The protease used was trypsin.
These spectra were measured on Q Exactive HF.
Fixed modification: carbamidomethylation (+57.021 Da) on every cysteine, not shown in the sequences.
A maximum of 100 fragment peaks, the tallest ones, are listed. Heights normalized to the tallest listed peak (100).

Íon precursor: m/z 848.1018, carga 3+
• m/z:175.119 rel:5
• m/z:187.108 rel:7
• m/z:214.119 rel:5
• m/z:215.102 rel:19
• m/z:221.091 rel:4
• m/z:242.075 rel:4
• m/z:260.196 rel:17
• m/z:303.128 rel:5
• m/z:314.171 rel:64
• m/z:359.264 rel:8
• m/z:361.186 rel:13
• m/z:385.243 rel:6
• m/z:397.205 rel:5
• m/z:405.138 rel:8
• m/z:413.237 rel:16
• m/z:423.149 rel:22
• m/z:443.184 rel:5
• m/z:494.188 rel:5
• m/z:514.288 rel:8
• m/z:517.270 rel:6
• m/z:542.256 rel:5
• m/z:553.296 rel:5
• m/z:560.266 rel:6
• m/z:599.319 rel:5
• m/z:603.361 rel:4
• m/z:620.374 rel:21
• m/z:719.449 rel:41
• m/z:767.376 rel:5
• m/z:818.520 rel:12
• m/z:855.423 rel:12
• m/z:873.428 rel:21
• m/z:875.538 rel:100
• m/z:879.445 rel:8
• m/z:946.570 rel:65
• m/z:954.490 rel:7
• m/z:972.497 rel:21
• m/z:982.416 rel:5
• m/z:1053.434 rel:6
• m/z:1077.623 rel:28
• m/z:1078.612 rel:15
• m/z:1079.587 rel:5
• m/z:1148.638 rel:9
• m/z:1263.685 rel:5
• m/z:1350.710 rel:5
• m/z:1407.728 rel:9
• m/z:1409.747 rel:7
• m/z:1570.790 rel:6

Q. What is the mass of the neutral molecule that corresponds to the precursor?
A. It is 2541.284 Da, since (m/z − 1.00728) × 3 gives that value.

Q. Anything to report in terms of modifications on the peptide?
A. No modifications to list.

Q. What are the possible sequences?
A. VDVVTGGSSAVYGSDAMAGVVNFVLK
Estimated confidence: very strong

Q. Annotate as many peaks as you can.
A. 187.108 [a2], 214.119 [VN internal], 215.102 [b2], 221.091 [YG internal], 260.196 [y2], 303.128 [TGGS internal], 314.171 [b3], 359.264 [y3], 361.186 [VNF internal], 385.243 [a4], 413.237 [b4], 423.149 [YGSD internal], 514.288 [b5], 553.296 [b6-H2O], 603.361 [y5-NH3], 620.374 [y5], 719.449 [y6], 818.520 [y7], 855.423 [b10-H2O], 873.428 [b10], 875.538 [y8], 946.570 [y9], 954.490 [b11-H2O], 972.497 [b11], 1077.623 [y10], 1148.638 [y11], 1263.685 [y12], 1350.710 [y13], 1407.728 [y14], 1570.790 [y15]

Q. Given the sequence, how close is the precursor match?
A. Calculated m/z: 848.1001; error: +2.0 ppm.

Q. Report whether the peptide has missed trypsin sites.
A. No missed sites.